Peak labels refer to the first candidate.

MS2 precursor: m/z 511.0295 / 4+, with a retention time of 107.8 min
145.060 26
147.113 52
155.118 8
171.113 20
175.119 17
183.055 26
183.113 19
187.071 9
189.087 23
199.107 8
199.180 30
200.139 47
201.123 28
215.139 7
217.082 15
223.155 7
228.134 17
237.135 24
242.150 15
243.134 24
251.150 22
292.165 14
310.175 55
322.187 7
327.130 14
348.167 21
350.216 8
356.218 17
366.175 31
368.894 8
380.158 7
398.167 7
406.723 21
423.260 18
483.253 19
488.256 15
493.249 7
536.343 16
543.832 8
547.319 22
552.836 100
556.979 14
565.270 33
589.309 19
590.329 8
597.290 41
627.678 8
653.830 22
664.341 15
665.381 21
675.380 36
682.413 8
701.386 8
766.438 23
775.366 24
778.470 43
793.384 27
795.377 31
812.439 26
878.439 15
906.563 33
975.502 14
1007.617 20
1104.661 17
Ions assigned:
145.060: b2
147.113: y1
292.165: y2-H2O
310.175: y2
348.167: int EVH-H2O
350.216: int VHL
356.218: int LEL
366.175: int EVH
368.894: y9 3+
423.260: y3
536.343: y4
543.832: y9-H2O 2+
552.836: y9 2+
556.979: y14 3+
665.381: y5
682.413: int PTKLEL
701.386: y12-NH3 2+
766.438: y13 2+
778.470: y6
906.563: y7
1007.617: y8
1104.661: y9
Possible peptides:
1) GSEVHLQADPTKLELLYK (99%)
Theoretical neutral mass: 2040.0892 Da | Mass error: -0.1 ppm | Cleavages seen: 12 of 17 | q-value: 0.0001 | Protein match: Pre-mRNA-splicing factor SLU7 (Slu7, Q8BHJ9) | Location: 338-355 | Neutral mass: 2040.089 Da | Stretches of unproven order: G1-S2, E3-V4, L6-D9
Likely also present: NLLSMYHQALSTR [z=3] - y1 175.119, b2 228.134, y5 547.319, y6 675.380, y7 812.439, y8 975.502

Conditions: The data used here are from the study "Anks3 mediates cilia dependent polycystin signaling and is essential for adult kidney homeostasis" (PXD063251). Sample: Mus musculus. Proteolysis: trypsin. Data acquired on Q Exactive Plus.